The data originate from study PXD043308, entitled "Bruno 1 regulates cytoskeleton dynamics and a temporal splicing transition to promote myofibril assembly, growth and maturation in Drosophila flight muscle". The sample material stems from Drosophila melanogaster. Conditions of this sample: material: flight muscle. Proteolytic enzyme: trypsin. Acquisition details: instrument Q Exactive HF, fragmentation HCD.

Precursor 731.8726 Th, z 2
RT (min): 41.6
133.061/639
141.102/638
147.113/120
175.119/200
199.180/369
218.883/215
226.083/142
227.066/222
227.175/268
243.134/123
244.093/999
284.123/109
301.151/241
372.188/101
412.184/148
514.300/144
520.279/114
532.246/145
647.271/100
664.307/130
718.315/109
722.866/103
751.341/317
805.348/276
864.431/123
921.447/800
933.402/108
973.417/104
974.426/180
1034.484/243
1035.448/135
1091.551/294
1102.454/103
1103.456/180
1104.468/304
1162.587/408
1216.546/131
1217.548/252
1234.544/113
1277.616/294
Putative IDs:
* K[Carbamidomethyl]DAGLGLSSAAMER (prob. 65%)
* [Carbamidomethyl]-KDAGLGLSSAAMER (prob. 25%)
The fragments leave the site open.
Neutral mass: 1461.731 Da
Fragment annotation (first sequence): 244.093 (int(DAG)) | 921.447 (y9+) | 1162.587 (y12+) | 751.341 (y7+) | 1091.551 (y11+) | 1277.616 (y13+) | 301.151 (b2+) | 175.119 (y1+) | 412.184 (b4-NH3+) | 664.307 (y6+) | 864.431 (y8+) | 284.123 (b2-NH3+) | 722.866 (precursor-H2O++) | 372.188 (b3+)